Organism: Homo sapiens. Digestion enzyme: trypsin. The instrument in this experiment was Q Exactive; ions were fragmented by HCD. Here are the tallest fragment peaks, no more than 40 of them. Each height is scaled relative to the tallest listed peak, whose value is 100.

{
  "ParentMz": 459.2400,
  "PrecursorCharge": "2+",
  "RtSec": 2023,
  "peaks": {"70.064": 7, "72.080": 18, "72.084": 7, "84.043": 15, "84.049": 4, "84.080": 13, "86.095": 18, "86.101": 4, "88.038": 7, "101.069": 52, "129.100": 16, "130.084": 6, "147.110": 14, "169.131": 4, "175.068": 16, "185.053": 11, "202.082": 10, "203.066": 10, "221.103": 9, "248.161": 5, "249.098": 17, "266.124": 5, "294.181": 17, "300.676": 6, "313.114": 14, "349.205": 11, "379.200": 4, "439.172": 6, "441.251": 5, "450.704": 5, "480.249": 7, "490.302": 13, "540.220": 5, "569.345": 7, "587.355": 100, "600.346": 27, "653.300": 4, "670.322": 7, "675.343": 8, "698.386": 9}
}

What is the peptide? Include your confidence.
DSQPPVFK (firm)

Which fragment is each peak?
70.064 [imm. P] | 72.080 [imm. V] | 84.043 [imm. Q-17] | 84.080 [imm. K-17] | 88.038 [a1] | 101.069 [imm. Q] | 130.084 [y1-17] | 175.068 [a2] | 185.053 [b2-18] | 203.066 [b2] | 294.181 [y2] | 313.114 [b3-18] | 441.251 [int(PPVF)] | 490.302 [y4] | 587.355 [y5] | 698.386 [y6-17]